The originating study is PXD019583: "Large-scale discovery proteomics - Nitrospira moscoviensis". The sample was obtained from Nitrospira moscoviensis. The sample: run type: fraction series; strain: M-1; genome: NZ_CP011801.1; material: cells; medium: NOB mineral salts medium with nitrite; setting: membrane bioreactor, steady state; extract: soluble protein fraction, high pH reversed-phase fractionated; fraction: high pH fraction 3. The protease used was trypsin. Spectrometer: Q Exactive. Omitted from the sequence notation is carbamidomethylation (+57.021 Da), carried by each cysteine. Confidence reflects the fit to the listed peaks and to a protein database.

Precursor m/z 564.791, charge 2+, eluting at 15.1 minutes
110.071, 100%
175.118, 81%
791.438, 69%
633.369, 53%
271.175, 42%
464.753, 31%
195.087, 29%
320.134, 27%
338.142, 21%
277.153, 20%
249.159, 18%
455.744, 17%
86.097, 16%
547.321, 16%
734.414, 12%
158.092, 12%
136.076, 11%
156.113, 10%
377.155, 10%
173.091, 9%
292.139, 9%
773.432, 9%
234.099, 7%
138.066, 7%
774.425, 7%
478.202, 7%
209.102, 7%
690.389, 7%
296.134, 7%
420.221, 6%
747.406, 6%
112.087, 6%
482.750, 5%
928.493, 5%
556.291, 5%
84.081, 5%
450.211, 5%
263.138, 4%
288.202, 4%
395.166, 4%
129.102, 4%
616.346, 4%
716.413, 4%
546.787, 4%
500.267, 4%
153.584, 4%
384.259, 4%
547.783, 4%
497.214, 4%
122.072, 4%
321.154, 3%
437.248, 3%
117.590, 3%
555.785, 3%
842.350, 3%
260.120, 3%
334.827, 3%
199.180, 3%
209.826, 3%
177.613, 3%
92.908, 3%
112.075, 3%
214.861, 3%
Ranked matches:
  EAHGTPVYVR | 99%
Mods: none | Chemical formula: C50H77N15O15 | Theoretical neutral mass: 1127.5724 Da | Explained intensity: 69% | Bond coverage: 7 of 9
Ion assignments:
| m/z | ion |
|---|---|
| 110.071 | imm(H) |
| 112.087 | imm(R-NH3) |
| 136.076 | imm(Y) |
| 158.092 | y1-NH3+ |
| 173.091 | a2+ |
| 175.118 | y1+ |
| 195.087 | int(HG) |
| 209.102 | int(AH) |
| 263.138 | int(VY) |
| 296.134 | int(HGT) |
| 320.134 | b3-H2O+ |
| 338.142 | b3+ |
| 377.155 | b4-H2O+ |
| 395.166 | b4+ |
| 420.221 | y3-NH3+ |
| 437.248 | y3+ |
| 455.744 | y8-H2O++ |
| 464.753 | y8++ |
| 478.202 | b5-H2O+ |
| 500.267 | y9++ |
| 555.785 | precursor-H2O++ |
| 616.346 | y5-NH3+ |
| 633.369 | y5+ |
| 716.413 | y6-H2O+ |
| 734.414 | y6+ |
| 773.432 | y7-H2O+ |
| 791.438 | y7+ |
| 928.493 | y8+ |